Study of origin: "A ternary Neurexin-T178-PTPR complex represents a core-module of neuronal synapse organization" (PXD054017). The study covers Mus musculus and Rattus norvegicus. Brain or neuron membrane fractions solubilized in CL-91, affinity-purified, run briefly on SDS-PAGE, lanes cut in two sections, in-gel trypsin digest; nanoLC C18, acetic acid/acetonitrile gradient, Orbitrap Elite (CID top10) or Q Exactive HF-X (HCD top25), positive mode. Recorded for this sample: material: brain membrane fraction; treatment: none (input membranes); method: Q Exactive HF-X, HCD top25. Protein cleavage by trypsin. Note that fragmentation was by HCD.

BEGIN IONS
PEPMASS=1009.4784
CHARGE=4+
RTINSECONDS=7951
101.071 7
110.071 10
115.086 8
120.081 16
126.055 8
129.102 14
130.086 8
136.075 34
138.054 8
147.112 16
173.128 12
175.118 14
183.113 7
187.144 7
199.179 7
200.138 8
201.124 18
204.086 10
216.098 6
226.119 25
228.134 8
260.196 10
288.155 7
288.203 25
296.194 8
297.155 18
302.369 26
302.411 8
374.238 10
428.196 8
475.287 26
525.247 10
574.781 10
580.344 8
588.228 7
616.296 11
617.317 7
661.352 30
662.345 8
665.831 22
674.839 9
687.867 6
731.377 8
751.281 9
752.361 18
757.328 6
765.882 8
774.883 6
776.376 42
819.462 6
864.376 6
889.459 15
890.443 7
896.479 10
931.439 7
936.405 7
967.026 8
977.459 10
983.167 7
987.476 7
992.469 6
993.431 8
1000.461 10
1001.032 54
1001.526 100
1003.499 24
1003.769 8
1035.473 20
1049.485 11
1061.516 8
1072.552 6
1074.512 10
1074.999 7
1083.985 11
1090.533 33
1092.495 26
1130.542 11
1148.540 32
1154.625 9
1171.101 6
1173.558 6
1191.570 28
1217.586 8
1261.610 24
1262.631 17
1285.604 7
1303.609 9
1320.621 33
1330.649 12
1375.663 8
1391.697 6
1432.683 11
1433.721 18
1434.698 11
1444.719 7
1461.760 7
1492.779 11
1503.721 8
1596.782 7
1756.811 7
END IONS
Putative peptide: VTN[+0.9840]GEHLPADLLSLSSSEPQAMC[+57.0215]YIETSNLDGETNLK, probability 65%; alternatively something else, probability 35%
Neutral mass: 4033.884 Da
Ion assignments: 147.11 [y1], 260.20 [y2], 374.24 [y3], 475.29 [y4], 661.35 [y6], 776.38 [y7], 889.46 [y8], 1003.50 [y9], 1090.53 [y10], 1191.57 [y11], 1320.62 [y12], 1433.72 [y13], 1596.78 [y14], 1756.81 [y15], 1092.50 [y19++], 201.12 [b2], 752.36 [b7], 1035.47 [b10], 1148.54 [b11], 574.78 [b11++], 1261.61 [b12], 674.84 [b13++], 1461.76 [b14], 731.38 [b14++], 774.88 [b15++], 1074.51 [b21++], 129.10 [y1-H2O], 130.09 [y1-NH3], 1173.56 [y11-H2O], 1303.61 [y12-NH3], 1083.99 [y19-NH3++], 183.11 [b2-H2O], 1130.54 [b11-H2O], 1330.65 [b13-H2O], 665.83 [b13-H2O++], 1444.72 [b14-NH3], 765.88 [b15-H2O++], 173.13 [a2], 288.16 [a3], 200.14 [internal NL-CO], 216.10 [internal TN], 226.12 [internal PQ], 228.13 [internal NL], 297.16 [internal PQA], 428.20 [internal PQAM], 588.23 [internal PQAMC[+57.0215]], 751.28 [internal PQAMC[+57.0215]Y], 101.07 [immonium Q], 110.07 [immonium H], 136.08 [immonium Y], 662.35 [y6 isotope], 1075.00 [b21++ isotope], 1262.63 [b12 isotope]